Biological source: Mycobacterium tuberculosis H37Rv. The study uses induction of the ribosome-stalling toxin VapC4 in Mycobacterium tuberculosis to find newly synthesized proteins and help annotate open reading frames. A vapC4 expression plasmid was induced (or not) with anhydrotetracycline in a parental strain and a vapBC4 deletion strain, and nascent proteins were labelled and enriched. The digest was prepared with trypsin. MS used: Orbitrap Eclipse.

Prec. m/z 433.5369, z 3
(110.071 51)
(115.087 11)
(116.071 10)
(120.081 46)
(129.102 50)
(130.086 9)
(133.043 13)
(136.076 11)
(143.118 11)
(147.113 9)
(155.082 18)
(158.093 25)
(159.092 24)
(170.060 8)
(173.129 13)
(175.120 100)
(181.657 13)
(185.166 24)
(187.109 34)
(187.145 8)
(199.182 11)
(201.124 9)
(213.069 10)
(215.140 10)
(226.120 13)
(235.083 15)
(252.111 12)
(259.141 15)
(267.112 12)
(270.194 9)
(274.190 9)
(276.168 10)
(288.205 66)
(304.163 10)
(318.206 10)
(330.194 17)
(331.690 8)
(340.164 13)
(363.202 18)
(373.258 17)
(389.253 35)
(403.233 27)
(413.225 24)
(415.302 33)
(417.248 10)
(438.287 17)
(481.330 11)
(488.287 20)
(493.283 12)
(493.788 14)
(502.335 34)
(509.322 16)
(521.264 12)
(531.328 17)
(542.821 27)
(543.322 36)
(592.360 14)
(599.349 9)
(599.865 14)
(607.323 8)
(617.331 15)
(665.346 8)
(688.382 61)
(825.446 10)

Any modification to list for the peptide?
Yes. What should be reported: carbamidomethylation on C1.

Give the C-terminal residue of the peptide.
R, arginine.

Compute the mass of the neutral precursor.
A neutral mass of 1297.589 Da follows from (m/z − 1.00728) × 3.

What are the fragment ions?
110.071 (imm(H)); 133.043 (a1); 158.093 (y1-NH3); 159.092 (imm(W)); 175.120 (y1); 274.190 (y2); 373.258 (y3); 413.225 (y6 2+); 521.264 (y8 2+); 688.382 (y5); 825.446 (y6)

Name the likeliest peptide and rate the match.
C(cam)PSEHWEVVR - 0.99

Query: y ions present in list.
y1, y2, y3, y5, y6 and y8.